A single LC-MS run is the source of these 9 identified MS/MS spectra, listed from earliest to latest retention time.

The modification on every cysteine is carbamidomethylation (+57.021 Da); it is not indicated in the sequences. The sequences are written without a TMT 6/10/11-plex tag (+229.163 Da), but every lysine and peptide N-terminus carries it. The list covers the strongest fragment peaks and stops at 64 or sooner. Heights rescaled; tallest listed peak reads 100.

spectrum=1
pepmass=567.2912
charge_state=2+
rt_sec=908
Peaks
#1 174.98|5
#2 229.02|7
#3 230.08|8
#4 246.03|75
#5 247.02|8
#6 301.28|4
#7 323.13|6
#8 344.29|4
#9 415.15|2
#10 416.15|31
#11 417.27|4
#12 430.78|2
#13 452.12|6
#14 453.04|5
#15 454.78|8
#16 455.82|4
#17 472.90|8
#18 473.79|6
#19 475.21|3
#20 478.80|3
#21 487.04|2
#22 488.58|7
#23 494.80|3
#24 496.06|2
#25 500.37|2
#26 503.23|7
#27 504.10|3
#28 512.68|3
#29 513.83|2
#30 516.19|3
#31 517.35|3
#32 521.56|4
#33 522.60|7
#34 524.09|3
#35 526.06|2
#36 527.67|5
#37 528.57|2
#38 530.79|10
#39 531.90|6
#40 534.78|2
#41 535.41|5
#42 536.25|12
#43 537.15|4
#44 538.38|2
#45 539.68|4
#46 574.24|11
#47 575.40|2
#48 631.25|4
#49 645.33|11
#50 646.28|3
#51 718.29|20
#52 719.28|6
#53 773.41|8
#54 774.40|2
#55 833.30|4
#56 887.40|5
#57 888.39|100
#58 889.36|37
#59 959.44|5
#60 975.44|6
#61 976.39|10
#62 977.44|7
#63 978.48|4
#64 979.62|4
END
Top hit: ADSAAQDAR
Match confidence: very high
Precursor neutral mass: 1132.568 Da
Peak annotations:
ion	m/z
y1	174.98
y2	246.03
y6	631.25
y7	718.29
y8	833.30
b1	301.28
b2	416.15
b3	503.23
b4	574.24
b5	645.33
b6	773.41
b7	888.39
b8	959.44
a3	475.21
b3 13C	504.10
b4 13C	575.40
b5 13C	646.28
y7 13C	719.28
b6 13C	774.40
b7 13C	889.36

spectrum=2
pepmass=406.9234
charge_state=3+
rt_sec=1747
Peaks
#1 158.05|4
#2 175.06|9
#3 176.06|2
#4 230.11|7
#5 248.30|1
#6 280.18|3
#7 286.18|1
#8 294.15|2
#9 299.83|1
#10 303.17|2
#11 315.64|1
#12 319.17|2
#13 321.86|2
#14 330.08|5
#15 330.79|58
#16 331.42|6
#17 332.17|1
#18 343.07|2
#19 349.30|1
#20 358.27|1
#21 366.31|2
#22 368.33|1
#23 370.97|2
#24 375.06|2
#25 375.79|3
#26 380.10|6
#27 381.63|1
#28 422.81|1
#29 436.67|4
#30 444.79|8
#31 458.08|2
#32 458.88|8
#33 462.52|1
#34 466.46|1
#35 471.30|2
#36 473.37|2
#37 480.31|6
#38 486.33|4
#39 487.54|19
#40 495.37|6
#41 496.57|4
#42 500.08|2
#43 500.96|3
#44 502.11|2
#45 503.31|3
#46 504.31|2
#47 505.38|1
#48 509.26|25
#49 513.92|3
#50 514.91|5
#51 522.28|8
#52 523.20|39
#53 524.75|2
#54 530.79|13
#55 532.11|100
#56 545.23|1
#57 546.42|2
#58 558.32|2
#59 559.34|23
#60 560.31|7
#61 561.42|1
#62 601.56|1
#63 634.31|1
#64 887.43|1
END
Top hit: TIDKGAR
Match confidence: very high
Protein match: Alanine--tRNA ligase (PECAL_5P04600, A0A8J2X5F8)
Species: Pelagomonas calceolata
Precursor neutral mass: 1217.748 Da
Peak annotations:
ion	m/z
y1	175.06
y4(2+)	330.79
y6(2+)	444.79
b3	559.34
b4(2+)	458.88
b5(2+)	487.54
b6(2+)	523.20
y1-NH3	158.05
b3 13C	560.31

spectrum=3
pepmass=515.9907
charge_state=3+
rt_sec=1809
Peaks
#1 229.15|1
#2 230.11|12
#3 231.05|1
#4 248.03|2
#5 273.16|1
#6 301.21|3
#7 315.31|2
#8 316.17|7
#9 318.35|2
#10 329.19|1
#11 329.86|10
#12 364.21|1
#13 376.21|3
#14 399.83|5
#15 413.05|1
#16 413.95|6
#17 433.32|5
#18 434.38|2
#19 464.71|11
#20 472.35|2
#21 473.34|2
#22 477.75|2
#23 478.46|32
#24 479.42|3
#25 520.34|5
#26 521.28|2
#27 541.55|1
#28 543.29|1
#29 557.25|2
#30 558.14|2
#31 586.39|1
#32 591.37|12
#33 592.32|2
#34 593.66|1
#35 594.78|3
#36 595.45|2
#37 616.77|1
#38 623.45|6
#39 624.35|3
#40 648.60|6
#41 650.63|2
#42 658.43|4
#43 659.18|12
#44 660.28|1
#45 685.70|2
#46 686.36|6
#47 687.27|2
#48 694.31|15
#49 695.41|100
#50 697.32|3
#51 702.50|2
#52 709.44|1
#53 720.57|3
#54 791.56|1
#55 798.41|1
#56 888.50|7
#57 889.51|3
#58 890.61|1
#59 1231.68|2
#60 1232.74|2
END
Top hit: AKPAEASGK
Match confidence: very high
Precursor neutral mass: 1544.950 Da
Peak annotations:
ion	m/z
y1	376.21
y2	433.32
y3	520.34
y4	591.37
y7	888.50
y8(2+)	623.45
b1	301.21
b2	658.43
b2(2+)	329.86
b4(2+)	413.95
b5(2+)	478.46
y2 13C	434.38
y3 13C	521.28
y4 13C	592.32
y7 13C	889.51

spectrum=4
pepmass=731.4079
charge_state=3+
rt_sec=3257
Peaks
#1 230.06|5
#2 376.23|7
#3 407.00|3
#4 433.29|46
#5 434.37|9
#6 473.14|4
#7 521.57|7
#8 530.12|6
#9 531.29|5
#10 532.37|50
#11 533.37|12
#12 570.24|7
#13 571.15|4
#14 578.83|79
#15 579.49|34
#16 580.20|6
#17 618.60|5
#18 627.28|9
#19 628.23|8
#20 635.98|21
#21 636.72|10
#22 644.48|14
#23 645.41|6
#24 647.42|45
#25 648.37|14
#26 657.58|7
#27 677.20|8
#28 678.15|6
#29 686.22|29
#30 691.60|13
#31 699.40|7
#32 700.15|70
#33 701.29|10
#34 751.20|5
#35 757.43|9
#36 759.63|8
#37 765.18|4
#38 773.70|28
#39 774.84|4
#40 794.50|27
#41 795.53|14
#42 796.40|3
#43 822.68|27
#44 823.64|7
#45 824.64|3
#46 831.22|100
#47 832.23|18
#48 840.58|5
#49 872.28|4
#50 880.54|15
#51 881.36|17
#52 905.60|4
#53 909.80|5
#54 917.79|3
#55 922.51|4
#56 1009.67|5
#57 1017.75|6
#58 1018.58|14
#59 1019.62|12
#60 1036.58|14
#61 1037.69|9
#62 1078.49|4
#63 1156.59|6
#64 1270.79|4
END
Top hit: LREVLSNDNQFDVGK
Match confidence: very high
Protein match: Uncharacterized protein (PECAL_2P26930, A0A8J2X0P6)
Species: Pelagomonas calceolata
Precursor neutral mass: 2191.202 Da
Peak annotations:
ion	m/z
y1	376.23
y2	433.29
y3	532.37
y4	647.42
y5	794.50
y6	922.51
y7	1036.58
b5	840.58
b7(2+)	521.57
b8	1156.59
b8(2+)	578.83
b9	1270.79
b9(2+)	635.98
b10(2+)	700.15
b11(2+)	773.70
b12(2+)	831.22
b13(2+)	880.54
y6-NH3	905.60
y7-H2O	1018.58
b9-H2O(2+) or b9-NH3(2+)	627.28
y2 13C	434.37
y3 13C	533.37
y4 13C	648.37
y5 13C	795.53
y7 13C	1037.69

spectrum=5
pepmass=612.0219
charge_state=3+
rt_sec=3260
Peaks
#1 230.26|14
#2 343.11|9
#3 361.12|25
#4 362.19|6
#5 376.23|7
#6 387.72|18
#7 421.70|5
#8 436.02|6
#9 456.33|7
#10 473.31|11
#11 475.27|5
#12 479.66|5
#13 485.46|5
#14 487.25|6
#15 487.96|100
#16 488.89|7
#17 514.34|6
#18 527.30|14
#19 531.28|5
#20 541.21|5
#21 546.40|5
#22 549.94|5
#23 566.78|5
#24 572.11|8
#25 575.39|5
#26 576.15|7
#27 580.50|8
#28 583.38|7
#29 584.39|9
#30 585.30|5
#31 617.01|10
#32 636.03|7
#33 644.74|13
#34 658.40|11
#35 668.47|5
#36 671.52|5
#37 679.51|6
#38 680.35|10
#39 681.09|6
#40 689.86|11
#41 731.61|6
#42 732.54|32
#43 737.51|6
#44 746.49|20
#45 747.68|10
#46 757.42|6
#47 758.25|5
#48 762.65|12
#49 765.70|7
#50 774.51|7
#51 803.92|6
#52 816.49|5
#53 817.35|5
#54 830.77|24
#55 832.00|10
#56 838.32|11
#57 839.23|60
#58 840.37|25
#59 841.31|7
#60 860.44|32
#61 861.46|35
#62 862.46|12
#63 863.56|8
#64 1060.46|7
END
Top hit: LLAMSDAELKER
Match confidence: very high
Precursor neutral mass: 1833.044 Da
Peak annotations:
ion	m/z
y4	774.51
y4(2+)	387.72
y6(2+)	487.96
y10(2+)	689.86
y11(2+)	746.49
b1	343.11
b2	456.33
b3	527.30
b4	658.40
b6	860.44
b8	1060.46
b11(2+)	830.77

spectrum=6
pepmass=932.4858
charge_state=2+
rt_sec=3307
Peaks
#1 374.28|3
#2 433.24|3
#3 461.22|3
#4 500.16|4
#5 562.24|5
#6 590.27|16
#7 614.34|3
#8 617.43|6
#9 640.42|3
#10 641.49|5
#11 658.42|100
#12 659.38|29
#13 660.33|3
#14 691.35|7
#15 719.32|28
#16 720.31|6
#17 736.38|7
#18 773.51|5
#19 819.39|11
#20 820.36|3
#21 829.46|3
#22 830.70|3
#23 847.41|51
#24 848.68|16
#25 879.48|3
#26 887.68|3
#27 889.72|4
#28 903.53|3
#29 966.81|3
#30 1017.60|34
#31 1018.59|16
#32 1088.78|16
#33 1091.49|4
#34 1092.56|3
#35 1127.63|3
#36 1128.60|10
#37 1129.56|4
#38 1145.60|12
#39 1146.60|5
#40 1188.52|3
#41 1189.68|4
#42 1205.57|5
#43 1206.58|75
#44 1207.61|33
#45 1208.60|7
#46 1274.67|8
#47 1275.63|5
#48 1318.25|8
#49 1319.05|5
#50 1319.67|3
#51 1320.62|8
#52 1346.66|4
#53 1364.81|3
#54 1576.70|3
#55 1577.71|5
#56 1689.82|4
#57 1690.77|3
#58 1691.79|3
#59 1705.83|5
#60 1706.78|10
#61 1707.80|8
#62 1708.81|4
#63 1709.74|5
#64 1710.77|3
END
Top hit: GSSEEQPFDGTIVLR
Match confidence: very high
Protein match: peptidylprolyl isomerase (PECAL_4P17770, A0A8J2SU78)
Species: Pelagomonas calceolata
Precursor neutral mass: 1862.957 Da
Peak annotations:
ion	m/z
y6	658.42
y7	773.51
y9	1017.60
y10	1145.60
y11	1274.67
y14	1577.71
b2	374.28
b3	461.22
b4	590.27
b5	719.32
b6	847.41
b8	1091.49
b9	1206.58
b13	1576.70
b14	1689.82
y6-H2O	640.42
y6-NH3	641.49
y8-NH3	903.53
y10-H2O	1127.63
y10-NH3	1128.60
b6-H2O	829.46
b9-H2O	1188.52
b11-H2O	1346.66
a3	433.24
a4	562.24
a5	691.35
a6	819.39
y6 13C	659.38
b5 13C	720.31
y9 13C	1018.59
b8 13C	1092.56
y10-NH3 13C	1129.56
y10 13C	1146.60
b9 13C	1207.61
y11 13C	1275.63
b14 13C	1690.77

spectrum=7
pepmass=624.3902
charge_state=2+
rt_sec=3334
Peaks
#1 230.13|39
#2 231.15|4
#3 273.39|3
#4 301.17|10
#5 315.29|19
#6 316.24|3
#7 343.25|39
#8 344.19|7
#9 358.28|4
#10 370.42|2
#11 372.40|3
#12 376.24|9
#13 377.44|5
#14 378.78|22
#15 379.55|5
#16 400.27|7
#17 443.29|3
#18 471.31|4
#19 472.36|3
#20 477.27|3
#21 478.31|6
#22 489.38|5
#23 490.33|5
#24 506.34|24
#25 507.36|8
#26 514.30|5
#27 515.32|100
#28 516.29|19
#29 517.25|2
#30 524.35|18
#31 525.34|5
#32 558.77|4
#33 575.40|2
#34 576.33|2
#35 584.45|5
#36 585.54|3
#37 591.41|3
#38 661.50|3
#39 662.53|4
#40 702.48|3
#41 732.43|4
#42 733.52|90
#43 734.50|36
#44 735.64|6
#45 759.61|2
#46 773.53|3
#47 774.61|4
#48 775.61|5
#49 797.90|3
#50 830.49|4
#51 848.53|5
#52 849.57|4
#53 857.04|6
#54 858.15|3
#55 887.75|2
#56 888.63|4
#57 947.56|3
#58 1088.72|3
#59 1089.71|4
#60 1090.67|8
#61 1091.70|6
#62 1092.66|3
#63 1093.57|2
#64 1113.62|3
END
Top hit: AVDPFLK
Match confidence: high
Precursor neutral mass: 1246.766 Da
Peak annotations:
ion	m/z
y1	376.24
y2	489.38
y4	733.52
y5	848.53
y6	947.56
b1	301.17
b2	400.27
b3	515.32
y1-H2O	358.28
y5-H2O	830.49
a2	372.40
b3 13C	516.29
y4 13C	734.50

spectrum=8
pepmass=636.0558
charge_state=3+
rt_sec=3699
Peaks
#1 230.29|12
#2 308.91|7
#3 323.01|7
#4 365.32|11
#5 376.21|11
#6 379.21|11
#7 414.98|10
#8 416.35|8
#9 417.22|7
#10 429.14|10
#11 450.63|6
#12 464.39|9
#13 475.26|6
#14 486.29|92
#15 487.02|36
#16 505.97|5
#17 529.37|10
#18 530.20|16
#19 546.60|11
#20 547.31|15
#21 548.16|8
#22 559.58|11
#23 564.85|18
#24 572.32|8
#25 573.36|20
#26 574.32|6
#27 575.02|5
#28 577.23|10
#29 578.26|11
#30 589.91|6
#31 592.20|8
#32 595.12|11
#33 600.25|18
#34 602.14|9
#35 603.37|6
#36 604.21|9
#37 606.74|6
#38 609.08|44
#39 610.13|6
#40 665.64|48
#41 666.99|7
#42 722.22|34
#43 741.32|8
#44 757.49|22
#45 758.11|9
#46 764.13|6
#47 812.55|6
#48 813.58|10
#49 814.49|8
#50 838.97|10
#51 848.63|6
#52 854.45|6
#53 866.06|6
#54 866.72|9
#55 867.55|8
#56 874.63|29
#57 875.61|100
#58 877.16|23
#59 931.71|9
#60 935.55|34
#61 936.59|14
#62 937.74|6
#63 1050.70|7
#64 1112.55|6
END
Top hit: GKLVDSSALLAFAR
Match confidence: very high
Protein match: Thioredoxin domain-containing protein (PECAL_4P26310, A0A8J2SRH4)
Species: Pelagomonas calceolata
Precursor neutral mass: 1905.146 Da
Peak annotations:
ion	m/z
y4	464.39
y5	577.23
y8	848.63
y9	935.55
y10	1050.70
b2(2+)	323.01
b3(2+)	379.21
b4(2+)	429.14
b5(2+)	486.29
b6(2+)	530.20
b7(2+)	573.36
b8(2+)	609.08
b9(2+)	665.64
b10(2+)	722.22
b13(2+)	866.72
y3-NH3	376.21
b3 or b11(2+)	757.49
y9 13C	936.59

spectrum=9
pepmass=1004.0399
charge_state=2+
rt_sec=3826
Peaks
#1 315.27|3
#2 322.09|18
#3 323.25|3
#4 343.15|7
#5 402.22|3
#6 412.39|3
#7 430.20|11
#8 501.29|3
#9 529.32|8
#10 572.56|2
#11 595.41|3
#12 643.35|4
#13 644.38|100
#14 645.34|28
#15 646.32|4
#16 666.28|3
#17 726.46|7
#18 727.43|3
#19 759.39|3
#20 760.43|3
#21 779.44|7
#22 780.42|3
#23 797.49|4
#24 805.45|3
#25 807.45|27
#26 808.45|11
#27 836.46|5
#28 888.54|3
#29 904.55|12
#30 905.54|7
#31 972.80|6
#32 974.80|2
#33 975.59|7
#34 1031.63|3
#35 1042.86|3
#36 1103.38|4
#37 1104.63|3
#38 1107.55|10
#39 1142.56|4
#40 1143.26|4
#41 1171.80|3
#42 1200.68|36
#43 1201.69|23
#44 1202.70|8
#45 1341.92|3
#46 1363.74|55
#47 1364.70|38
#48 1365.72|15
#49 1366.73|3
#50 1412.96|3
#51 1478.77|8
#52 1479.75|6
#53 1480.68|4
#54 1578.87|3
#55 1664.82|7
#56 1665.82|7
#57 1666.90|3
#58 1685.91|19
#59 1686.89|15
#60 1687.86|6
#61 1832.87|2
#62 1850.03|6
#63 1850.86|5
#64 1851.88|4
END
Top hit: LSVDYPVPAGLAGTDFR
Match confidence: very high
Precursor neutral mass: 2006.065 Da
Peak annotations:
ion	m/z
y2	322.09
y5	595.41
y6	666.28
y8	836.46
y12	1200.68
y13	1363.74
y14	1478.77
y16	1664.82
b1	343.15
b2	430.20
b3	529.32
b4	644.38
b5	807.45
b6	904.55
b9	1171.80
b15	1685.91
b16	1832.87
b2-H2O	412.39
a1	315.27
a2	402.22
a3	501.29
a7	975.59
b4 13C	645.34
b5 13C	808.45
b6 13C	905.54
y12 13C	1201.69
y13 13C	1364.70
y14 13C	1479.75
y16 13C	1665.82
b15 13C	1686.89

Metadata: The sample was obtained from Pelagomonas calceolata. The study examines how the marine pelagophyte Pelagomonas calceolata acclimates to combined iron and light limitation. Cultures grown at high or low light and iron replete, deplete, or iron-resupplied were sampled at day and night for TMT-labelled proteomics, pooled into five TMT 10-plex sets with internal reference channels and fractionated by high-pH chromatography. Recorded for this sample: strain: CCMP1756; material: cells; medium: Aquil synthetic seawater; mixed conditions: iron replete, deplete and resupply at high and low light, day and night, plus pooled reference; fraction: 3. Proteins were cut into peptides with trypsin. Setup: LTQ Orbitrap Velos, CID. Low-resolution MS/MS; allow 0.5 m/z on fragment masses.